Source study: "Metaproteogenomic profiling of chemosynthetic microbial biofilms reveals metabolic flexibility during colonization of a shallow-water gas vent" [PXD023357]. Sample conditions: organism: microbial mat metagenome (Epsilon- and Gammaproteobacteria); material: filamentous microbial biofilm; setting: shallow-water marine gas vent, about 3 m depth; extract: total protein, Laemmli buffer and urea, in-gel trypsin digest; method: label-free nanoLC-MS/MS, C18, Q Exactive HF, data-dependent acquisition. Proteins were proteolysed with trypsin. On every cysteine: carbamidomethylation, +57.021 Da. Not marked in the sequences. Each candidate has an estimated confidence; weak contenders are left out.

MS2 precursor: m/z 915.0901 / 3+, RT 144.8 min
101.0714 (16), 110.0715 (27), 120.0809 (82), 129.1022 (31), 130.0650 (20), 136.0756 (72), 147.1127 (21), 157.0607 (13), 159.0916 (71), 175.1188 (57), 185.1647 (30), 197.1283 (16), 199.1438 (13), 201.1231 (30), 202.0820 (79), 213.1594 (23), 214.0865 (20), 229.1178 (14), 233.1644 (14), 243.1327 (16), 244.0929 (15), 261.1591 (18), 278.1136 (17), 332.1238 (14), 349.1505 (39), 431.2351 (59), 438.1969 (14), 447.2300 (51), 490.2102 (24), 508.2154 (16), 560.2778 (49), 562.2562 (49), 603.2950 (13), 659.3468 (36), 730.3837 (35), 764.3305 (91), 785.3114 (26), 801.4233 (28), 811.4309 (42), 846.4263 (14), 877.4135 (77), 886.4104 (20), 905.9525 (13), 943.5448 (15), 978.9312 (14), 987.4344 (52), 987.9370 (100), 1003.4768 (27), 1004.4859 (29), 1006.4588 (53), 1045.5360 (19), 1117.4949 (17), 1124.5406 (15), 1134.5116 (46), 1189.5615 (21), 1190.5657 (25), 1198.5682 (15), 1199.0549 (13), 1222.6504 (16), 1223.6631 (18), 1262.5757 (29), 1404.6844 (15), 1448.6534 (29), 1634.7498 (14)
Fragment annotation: 175.1188 (y1) | 447.2300 (y4) | 562.2562 (y5) | 764.3305 (y6) | 877.4135 (y7) | 1006.4588 (y8) | 1134.5116 (y9) | 1262.5757 (y10) | 1448.6534 (y11) | 1634.7498 (y13) | 886.4104 (y14^2) | 1124.5406 (y18^2) | 202.0820 (b2) | 349.1505 (b3) | 1117.4949 (y9-NH3) | 332.1238 (b3-NH3) | 243.1327 (internal EI) | 101.0714 (immonium Q) | 110.0715 (immonium H) | 120.0809 (immonium F) | 136.0756 (immonium Y) | 159.0916 (immonium W)
Interpretation: SNFM[+15.9949]SYLIHSVWQQEIW[+15.9949]DSNAR
Certainty: good, 90%
Modifications: oxidation on M4 and oxidation on W17
Elemental formula: C122H175N33O38S
Calculated mass: 2742.2497 Da
Neutral mass: 2742.248 Da
Order not shown by the fragments: S1-N2, S5-I8, S10-V11, S19-A21